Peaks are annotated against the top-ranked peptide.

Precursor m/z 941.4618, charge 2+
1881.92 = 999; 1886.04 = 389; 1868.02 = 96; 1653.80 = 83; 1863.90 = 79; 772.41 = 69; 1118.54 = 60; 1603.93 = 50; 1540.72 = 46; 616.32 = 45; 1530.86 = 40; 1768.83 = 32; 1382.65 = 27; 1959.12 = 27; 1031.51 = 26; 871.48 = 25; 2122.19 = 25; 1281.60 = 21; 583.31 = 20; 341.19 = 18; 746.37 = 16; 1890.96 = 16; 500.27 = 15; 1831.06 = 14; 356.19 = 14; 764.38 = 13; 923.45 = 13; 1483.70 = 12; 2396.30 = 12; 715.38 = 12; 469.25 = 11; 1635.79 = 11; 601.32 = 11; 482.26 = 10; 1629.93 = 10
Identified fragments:
y3 341.19
y4 469.25
y5 616.32
y6 715.38
y7 772.41
y8 871.48
y9 1031.51
y10 1118.54
y11 1281.60
y12 1382.65
y13 1483.70
y14 1540.72
y15 1653.80
y16 1768.83
b5 500.27
b6 601.32
b7 764.38
y15-H2O 1635.79
b5-H2O 482.26
b6-H2O 583.31
b7-H2O 746.37
precursor 1881.92
Candidates, best first:
1. IDLGTTYSC[+57.0215]VGVFQHGK (prob. 99%)
PTMs: carbamidomethylation on C9
Chemical formula: C83H128N22O26S
Error: -0.0 ppm
Matched intensity: 67%
Observed mass: 1880.909 Da

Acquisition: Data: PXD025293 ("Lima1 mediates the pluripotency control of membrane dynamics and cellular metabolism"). The sample material stems from Mus musculus. Recorded for this sample: treatment: proximity-dependent biotinylation of Lima1 interactors; extract: anti-biotin antibody enrichment of biotinylated peptides. The protease used was trypsin. MS used: timsTOF Pro. The peak lists were processed by MaxQuant, which moves fragments of known charge to their 1+ m/z.